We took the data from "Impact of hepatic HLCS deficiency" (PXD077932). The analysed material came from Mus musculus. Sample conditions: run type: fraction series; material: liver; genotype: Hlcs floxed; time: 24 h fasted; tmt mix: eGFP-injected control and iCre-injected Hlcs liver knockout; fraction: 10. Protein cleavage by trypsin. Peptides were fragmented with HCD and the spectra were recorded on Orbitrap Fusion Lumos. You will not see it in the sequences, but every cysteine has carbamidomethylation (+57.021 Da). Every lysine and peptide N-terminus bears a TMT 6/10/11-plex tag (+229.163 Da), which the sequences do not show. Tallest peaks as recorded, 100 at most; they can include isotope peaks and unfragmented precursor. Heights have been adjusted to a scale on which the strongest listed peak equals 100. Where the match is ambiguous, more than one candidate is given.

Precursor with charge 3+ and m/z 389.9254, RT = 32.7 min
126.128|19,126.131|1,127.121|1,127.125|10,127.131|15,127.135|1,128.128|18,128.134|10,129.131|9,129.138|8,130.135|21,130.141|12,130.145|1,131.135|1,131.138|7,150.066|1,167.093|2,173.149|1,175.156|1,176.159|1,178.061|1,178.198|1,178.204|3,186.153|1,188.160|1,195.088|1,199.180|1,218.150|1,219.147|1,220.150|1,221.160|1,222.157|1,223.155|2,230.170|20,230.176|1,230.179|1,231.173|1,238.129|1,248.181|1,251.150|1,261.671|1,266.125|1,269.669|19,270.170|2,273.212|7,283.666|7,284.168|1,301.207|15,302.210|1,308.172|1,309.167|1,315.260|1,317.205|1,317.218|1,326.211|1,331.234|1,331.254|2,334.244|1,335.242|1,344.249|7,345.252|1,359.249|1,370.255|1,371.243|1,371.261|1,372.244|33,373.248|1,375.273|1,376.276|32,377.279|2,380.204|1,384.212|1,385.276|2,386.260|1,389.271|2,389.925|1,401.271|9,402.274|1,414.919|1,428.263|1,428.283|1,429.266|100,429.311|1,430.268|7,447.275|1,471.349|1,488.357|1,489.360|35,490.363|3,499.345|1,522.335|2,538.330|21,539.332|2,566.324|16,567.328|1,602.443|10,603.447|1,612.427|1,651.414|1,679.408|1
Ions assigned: [(376.276, "y1 +K"), (489.360, "y2 +L"), (602.443, "y3 +L"), (370.255, "y4^2 +H"), (301.207, "b1 +A"), (372.244, "b2 +A"), (429.266, "b3 +G"), (566.324, "b4 +H"), (283.666, "b4^2"), (679.408, "b5 +L"), (359.249, "y1-17"), (471.349, "y2-18"), (273.212, "a1"), (344.249, "a2"), (401.271, "a3"), (538.330, "a4"), (651.414, "a5"), (389.925, "prec^3"), (167.093, "int. GH-28"), (195.088, "int. GH"), (223.155, "int. HL-28"), (251.150, "int. HL"), (266.125, "int. AGH"), (308.172, "int. GHL"), (230.170, "whole tag"), (126.128, "tag reporter"), (126.131, "tag reporter"), (127.121, "tag reporter"), (127.125, "tag reporter"), (127.131, "tag reporter"), (127.135, "tag reporter"), (128.128, "tag reporter"), (128.134, "tag reporter"), (129.131, "tag reporter"), (129.138, "tag reporter"), (130.135, "tag reporter"), (130.141, "tag reporter"), (130.145, "tag reporter"), (131.135, "tag reporter"), (131.138, "tag reporter"), (231.173, "whole tag 13C"), (284.168, "b4^2 13C"), (302.210, "b1 13C"), (345.252, "a2 13C"), (373.248, "b2 13C"), (377.279, "y1 13C"), (402.274, "a3 13C"), (430.268, "b3 13C"), (490.363, "y2 13C"), (539.332, "a4 13C"), (567.328, "b4 13C"), (603.447, "y3 13C")]
What it could be:
- AAGHLLK (0.99)
Modified residues: only the fixed ones | Calculated monoisotopic mass: 1166.7541 Da | Precursor error: +0.2 ppm | Explained intensity: 89% | Bond coverage: 6 of 6 | Source protein: Methyltransferase-like 26 (Mettl26, Q9DCS2) | Protein's organism: Mus musculus | Observed mass: 1166.754 Da